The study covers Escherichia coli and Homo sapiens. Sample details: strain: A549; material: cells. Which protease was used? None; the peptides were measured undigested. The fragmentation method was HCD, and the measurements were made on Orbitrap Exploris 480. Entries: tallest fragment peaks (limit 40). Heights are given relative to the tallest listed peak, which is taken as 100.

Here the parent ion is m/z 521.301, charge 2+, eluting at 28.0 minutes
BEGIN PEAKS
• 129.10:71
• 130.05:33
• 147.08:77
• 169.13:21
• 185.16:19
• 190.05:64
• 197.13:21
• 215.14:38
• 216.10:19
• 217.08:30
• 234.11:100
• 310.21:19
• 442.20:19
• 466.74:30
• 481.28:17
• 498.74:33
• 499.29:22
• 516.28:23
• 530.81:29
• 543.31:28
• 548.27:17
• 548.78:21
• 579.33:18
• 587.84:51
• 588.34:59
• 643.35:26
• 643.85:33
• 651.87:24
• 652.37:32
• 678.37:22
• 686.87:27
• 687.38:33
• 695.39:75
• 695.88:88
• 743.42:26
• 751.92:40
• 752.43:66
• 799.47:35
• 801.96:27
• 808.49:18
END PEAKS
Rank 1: LEKQPVLSQ
ID confidence: firm, 99%
Modifications: none
Molecular formula: C46H80N12O15
Explained intensity: 30%
Backbone bonds with an ion: 4 of 8
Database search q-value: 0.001
Protein match: Proteasome subunit beta type-4 (PSMB4, P28070)
Protein's organism: Homo sapiens
Precursor neutral mass: 1040.587 Da
Peak annotations: y1 = 147.08; y2 = 234.11; y5 = 543.31; y7 = 799.47; b4 = 499.29; b7 = 808.49; y1-NH3 = 130.05; y2-H2O = 216.10; y2-NH3 = 217.08; b4-H2O = 481.28; a2 = 215.14; int PVL = 310.21